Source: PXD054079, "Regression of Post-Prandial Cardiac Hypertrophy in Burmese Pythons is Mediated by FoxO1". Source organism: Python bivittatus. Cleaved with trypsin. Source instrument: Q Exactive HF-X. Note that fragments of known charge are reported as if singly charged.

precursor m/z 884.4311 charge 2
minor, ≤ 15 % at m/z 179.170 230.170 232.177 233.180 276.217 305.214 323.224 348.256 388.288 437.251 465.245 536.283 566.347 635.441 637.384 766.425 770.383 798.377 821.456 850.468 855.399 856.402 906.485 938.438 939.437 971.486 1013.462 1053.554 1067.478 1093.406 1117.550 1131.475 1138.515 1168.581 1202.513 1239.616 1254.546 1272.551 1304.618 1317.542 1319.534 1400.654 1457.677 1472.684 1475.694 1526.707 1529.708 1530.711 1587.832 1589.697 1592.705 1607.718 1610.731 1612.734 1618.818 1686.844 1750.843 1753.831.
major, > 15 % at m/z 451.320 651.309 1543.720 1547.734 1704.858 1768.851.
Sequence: (tmtpro)-C(cam)ADFGM(ox)EADK(tmtpro) (confidence 99%)
Error: +0.7 ppm
Cleavages seen: 9 of 9
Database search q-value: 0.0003
Species: Python bivittatus
Peak annotations:
451.320  y1
566.347  y2
637.384  y3
766.425  y4
1117.550  y7
465.245  b1
536.283  b2
651.309  b3
798.377  b4
855.399  b5
1131.475  b7
1202.513  b8
1317.542  b9
906.485  y6-CH4SO
1053.554  y7-CH4SO
1168.581  y8-CH4SO
1239.616  y9-CH4SO
938.438  b6-CH4SO
1067.478  b7-CH4SO
1138.515  b8-CH4SO
437.251  a1
770.383  a4
305.214  intact tag